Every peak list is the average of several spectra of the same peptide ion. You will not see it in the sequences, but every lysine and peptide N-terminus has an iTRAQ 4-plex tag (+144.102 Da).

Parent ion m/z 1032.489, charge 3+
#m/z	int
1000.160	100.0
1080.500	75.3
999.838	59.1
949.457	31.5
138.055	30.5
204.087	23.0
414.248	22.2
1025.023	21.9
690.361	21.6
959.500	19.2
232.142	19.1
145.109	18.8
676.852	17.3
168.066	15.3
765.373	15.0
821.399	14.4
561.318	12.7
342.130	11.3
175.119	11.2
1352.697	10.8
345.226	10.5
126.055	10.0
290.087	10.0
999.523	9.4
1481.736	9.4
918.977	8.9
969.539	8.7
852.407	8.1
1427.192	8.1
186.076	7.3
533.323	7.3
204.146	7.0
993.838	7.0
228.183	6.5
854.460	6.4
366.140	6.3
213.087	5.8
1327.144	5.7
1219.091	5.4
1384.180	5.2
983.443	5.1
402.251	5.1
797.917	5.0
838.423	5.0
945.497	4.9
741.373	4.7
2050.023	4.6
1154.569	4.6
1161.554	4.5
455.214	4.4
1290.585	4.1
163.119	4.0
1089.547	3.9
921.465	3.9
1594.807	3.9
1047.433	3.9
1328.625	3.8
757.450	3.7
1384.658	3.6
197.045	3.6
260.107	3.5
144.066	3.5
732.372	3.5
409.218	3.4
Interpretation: SLS(ph)FEMQPDELLEKPMSPMQYAR
Assignment confidence: 99%
Next best: -
Elemental formula: C127[13C]6H212N31[15N]2O43PS3
Calculated mass: 3094.4459 Da
From protein: Influenza virus NS1A-binding protein homolog (Ivns1abp, Q920Q8)
Residues whose order the peaks leave open: S3-F4, M6-Q7, P8-D9, P18-Q20, Y21-A22
Ion assignments:
mz,ion
175.12,y(1)
409.22,y(3)
765.37,y(6)
852.41,y(7)
983.44,y(8)
1080.50,y(9)
1352.70,y(10)
676.85,y(10)^2
1481.74,y(11)
741.37,y(11)^2
797.92,y(12)^2
854.46,y(13)^2
918.98,y(14)^2
1025.02,y(16)^2
1154.57,y(18)^2
1219.09,y(19)^2
232.14,b(1)
345.23,b(2)
1047.43,b(7)
732.37,y(11)-H2O^2
1327.14,y(21)-H3PO4^2
414.25,b(3)-H3PO4
561.32,b(4)-H3PO4
690.36,b(5)-H3PO4
821.40,b(6)-H3PO4
949.46,b(7)-H3PO4
1290.59,b(10)-H3PO4
959.50,b(14)-H3PO4^2
204.15,a(1)
999.84,parent-H3PO4^3
213.09,int(PD)
260.11,int(MQ)
342.13,int(PDE)
402.25,int(EK)
455.21,int(PDEL)
145.11,whole tag
1000.16,parent-H3PO4^3+i

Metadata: Source species: Mus musculus. Method used for fragmentation: HCD.